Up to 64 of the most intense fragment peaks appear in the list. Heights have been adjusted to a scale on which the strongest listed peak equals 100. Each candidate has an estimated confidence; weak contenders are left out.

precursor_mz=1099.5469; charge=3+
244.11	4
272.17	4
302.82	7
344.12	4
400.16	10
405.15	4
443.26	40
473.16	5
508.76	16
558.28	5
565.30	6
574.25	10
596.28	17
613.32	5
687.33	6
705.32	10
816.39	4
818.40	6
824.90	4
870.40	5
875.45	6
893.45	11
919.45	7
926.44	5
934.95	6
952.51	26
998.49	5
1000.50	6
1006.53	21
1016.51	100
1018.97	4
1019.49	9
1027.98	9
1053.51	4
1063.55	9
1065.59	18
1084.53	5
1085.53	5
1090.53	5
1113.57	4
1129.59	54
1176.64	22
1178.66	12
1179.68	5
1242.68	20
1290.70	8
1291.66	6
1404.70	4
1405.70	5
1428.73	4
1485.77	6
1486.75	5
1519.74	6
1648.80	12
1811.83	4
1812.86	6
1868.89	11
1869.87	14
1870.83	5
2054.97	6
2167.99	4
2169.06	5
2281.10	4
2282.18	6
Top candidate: DFHPVPSIIGINNDEYGWILPTIM[Oxidation]DPAQK - 99%
Mass error: -1.1 ppm; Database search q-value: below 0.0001; Source protein: Pyrethroid hydrolase Ces2e (Ces2e, Q8BK48); Taxon: Mus musculus; Neutral mass: 3295.619 Da
What each peak is: int. GW 244.11; int. NND 344.12; b3 400.16; y4 443.26; int. NNDE 473.16; y9 2+ 508.76; y5 558.28; y10 2+ 565.30; int. PTIM[Oxidation]D 574.25; b5 596.28; y6 705.32; b15-NH3 2+ 816.39; y7 818.40; b15 2+ 824.90; b8-H2O 875.45; b8 893.45; y8 919.45; b17-NH3 2+ 926.44; b17 2+ 934.95; y9-CH4SO 952.51; y9-H2O 998.49; b9 1006.53; y9 1016.51; b18-H2O 2+ 1018.97; b18 2+ 1027.98; b10 1063.55; y10-CH4SO 1065.59; b19 2+ 1084.53; y10 1129.59; b11 1176.64; y11 1242.68; b12 1290.70; b13 1404.70; b13 13C 1405.70; y13 1485.77; b14 1519.74; b15 1648.80; b16 1811.83; b17 1868.89; b18 2054.97; b20 2281.10

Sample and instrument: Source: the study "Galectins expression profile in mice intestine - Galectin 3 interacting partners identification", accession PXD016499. Origin (species): Mus musculus. The sample: strain: C57BL/6; material: jejunum enterocytes. Enzyme: trypsin. Acquired with HCD fragmentation.